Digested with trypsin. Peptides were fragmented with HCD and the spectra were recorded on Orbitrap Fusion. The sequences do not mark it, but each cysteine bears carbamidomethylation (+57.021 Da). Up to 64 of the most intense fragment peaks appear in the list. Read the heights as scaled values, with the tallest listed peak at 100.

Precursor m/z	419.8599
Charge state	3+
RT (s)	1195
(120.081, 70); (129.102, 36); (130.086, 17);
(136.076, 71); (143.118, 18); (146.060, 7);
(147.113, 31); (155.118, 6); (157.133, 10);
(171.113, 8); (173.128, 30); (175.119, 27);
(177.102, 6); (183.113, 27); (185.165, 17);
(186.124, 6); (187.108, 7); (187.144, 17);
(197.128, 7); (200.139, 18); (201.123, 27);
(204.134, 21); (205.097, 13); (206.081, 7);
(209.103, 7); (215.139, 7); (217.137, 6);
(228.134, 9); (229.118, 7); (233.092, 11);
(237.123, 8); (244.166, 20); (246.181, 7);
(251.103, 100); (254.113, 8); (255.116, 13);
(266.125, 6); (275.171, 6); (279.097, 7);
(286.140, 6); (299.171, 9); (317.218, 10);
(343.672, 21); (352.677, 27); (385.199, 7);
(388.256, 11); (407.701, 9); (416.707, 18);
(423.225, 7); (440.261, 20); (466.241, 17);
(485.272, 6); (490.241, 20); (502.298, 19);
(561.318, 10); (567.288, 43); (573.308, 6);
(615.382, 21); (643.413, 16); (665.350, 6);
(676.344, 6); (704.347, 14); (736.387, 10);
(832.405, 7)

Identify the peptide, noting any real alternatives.
DYFGAHTYQR [99%]

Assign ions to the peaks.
{"175.119": "y1", "466.241": "y3", "567.288": "y4", "704.347": "y5", "352.677": "y5^2+", "832.405": "y7", "416.707": "y7^2+", "490.241": "y8^2+", "279.097": "b2", "343.672": "y5-H2O^2+", "407.701": "y7-H2O^2+", "251.103": "a2", "177.102": "int FG-CO", "205.097": "int FG", "209.103": "int AH", "266.125": "int GAH", "120.081": "F immonium", "136.076": "Y immonium"}

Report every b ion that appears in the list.
b2.

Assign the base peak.
The ion a2 gives the peak at m/z 251.103; it corresponds to the first 2 residues (DY), charge 1+, minus CO.

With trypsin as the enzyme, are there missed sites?
Missed cleavages: none.